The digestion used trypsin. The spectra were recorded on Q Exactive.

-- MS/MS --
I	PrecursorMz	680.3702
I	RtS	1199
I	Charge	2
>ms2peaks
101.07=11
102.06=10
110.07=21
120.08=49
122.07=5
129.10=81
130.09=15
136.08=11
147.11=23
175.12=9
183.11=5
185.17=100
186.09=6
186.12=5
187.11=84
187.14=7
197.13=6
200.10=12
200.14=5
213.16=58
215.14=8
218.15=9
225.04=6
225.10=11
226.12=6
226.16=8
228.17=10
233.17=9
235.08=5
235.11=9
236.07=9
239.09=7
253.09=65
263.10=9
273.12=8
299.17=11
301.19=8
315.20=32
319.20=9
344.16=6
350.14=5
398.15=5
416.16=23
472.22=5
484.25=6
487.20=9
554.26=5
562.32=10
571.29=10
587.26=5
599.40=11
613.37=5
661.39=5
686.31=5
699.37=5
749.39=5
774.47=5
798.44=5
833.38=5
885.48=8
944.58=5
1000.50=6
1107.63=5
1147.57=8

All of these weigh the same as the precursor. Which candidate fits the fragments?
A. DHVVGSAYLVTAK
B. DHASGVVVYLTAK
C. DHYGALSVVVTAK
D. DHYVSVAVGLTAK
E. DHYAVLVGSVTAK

Which one? E, DHYAVLVGSVTAK.

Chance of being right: 99%
Fragment assignments:
mz,ion
110.07,imm H
129.10,y1-H2O
130.09,y1-NH3
136.08,imm Y
147.11,y1
200.14,y2-H2O
218.15,y2
225.10,a2
235.08,b2-H2O
253.09,b2
301.19,y3-H2O
319.20,y3
398.15,b3-H2O
416.16,b3
487.20,b4
562.32,y6
661.39,y7
774.47,y8
944.58,y10